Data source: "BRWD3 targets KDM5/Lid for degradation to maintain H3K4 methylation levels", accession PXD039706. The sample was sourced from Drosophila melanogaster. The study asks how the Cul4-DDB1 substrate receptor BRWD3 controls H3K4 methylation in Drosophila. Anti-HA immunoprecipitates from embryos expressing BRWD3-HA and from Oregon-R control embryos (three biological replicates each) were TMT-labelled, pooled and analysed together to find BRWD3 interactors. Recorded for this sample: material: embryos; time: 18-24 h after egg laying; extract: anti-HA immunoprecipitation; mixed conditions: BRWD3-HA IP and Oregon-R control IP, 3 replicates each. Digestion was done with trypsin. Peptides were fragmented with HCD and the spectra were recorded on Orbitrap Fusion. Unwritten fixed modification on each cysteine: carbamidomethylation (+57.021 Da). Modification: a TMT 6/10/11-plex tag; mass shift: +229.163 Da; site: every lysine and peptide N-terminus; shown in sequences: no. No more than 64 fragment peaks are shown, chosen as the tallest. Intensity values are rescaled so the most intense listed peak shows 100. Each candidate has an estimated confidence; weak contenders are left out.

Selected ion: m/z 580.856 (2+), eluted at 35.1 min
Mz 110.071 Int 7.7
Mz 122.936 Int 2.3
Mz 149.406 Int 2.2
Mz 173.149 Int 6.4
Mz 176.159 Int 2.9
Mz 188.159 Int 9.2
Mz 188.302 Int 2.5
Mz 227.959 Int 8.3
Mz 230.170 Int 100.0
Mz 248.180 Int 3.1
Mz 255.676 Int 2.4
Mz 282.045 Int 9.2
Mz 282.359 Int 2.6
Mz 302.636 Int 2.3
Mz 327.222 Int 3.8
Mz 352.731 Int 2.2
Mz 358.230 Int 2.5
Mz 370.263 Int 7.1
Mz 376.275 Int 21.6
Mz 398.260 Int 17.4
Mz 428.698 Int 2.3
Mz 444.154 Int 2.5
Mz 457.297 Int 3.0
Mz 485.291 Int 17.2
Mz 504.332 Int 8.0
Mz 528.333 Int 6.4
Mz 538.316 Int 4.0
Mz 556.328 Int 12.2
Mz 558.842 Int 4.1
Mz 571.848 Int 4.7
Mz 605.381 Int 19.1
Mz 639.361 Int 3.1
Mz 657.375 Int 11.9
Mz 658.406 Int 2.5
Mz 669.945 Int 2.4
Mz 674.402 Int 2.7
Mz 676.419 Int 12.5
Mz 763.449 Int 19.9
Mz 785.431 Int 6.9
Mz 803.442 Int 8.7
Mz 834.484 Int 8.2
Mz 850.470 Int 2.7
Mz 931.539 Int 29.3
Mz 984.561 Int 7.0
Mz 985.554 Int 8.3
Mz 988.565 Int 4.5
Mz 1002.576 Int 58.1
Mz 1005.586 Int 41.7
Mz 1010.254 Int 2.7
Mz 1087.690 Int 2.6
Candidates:
1. PASATQK - 0.99
Calculated monoisotopic mass: 1159.6967 Da; Share of listed intensity explained: 54%; From protein: MAP/microtubule affinity-regulating kinase 3 (par-1, A1ZBL9); Observed mass: 1159.697 Da
Fragment assignments:
cleaved tag 230.170
y1 376.275
y5 763.449
y3 605.381
b2 398.260
b3 485.291
y4 676.419
b4 556.328
b5 657.375
y6 834.484
y2 504.332
a2 370.263
b6 785.431
a4 528.333
p-H2O 2+ 571.848
b4-H2O 538.316
b1 327.222
b5-H2O 639.361
a3 457.297
y4-H2O 658.406